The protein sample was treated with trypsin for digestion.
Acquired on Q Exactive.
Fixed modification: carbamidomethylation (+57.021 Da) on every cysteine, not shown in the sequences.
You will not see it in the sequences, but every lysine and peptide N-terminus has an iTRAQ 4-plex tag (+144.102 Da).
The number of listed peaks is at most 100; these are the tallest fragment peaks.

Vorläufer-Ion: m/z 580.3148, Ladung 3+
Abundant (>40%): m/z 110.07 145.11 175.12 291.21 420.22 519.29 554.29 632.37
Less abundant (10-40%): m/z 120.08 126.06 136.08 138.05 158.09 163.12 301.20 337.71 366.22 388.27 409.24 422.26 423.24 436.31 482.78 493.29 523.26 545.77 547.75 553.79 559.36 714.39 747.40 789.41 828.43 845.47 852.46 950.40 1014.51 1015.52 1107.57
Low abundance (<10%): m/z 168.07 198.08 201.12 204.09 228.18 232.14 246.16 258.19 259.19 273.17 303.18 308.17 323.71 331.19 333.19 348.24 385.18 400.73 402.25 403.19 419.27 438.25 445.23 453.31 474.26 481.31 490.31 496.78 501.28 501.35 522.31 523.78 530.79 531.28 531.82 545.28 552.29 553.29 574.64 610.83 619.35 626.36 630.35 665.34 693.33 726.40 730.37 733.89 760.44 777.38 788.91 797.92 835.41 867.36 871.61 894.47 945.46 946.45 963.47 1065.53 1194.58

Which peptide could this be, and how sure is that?
QKEGNFDIVSGTR
Assignment confidence: almost certain, 99%
Other possibilities: none

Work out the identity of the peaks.
immonium F at 120.08, whole tag at 145.11, y1-NH3 at 158.09, y1 at 175.12, b1 at 273.17, y3 at 333.19, b3++ at 337.71, b4++ at 366.22, internal KE at 402.25, y4-NH3 at 403.19, y4 at 420.22, b5++ at 423.24, b6++ at 496.78, y5-H2O at 501.28, y5 at 519.29, b7-H2O++ at 545.28, b7-NH3++ at 545.77, b7++ at 554.29, p-NH3+++ at 574.64, b8++ at 610.83, y6 at 632.37, y7-NH3 at 730.37, y12++ at 733.89, y7 at 747.40, b5 at 845.47, y8 at 894.47, y10 at 1065.53, b7 at 1107.57, y11 at 1194.58

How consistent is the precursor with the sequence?
The error is -1.6 ppm relative to the theoretical m/z of 580.3157.